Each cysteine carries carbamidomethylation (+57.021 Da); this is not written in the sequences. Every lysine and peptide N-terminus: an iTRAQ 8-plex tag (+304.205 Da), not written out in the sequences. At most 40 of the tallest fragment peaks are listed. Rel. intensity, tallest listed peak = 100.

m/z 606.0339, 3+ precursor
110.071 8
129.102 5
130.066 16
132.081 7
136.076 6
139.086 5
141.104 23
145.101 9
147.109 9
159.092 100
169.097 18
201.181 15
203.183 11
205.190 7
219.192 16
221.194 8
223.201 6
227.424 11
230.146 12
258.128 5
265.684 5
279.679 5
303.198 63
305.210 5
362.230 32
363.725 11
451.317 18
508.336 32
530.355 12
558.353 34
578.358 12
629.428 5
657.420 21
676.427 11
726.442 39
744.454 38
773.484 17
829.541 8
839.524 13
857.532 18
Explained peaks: 159.09 is Imm-W, 169.10 is PA internal, 303.20 is y3++, 305.21 is whole tag, 362.23 is b1, 451.32 is y1, 508.34 is y2, 530.36 is a3, 558.35 is b3, 629.43 is a4, 657.42 is b4, 676.43 is y4, 726.44 is b5-H2O, 744.45 is b5, 773.48 is y5, 829.54 is a6, 839.52 is b6-H2O, 857.53 is b6
Match: GPVVSLWPAPGK (prob. 99%)
Monoisotopic mass: 1815.0868 Da
Mass error: -3.8 ppm
Explained intensity: 70%
Bonds covered: 10 of 11
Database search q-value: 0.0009
Precursor neutral mass: 1815.080 Da
Order not shown by the fragments: P2-V3

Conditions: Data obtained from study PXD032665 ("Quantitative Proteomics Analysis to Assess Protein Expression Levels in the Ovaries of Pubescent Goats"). The sample was sourced from Capra hircus. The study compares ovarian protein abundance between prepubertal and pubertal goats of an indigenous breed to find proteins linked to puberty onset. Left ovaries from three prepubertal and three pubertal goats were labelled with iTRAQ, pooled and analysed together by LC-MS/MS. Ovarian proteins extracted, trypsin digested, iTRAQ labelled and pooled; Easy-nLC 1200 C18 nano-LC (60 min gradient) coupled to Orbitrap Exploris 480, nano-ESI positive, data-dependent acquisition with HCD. The digesting enzyme was trypsin.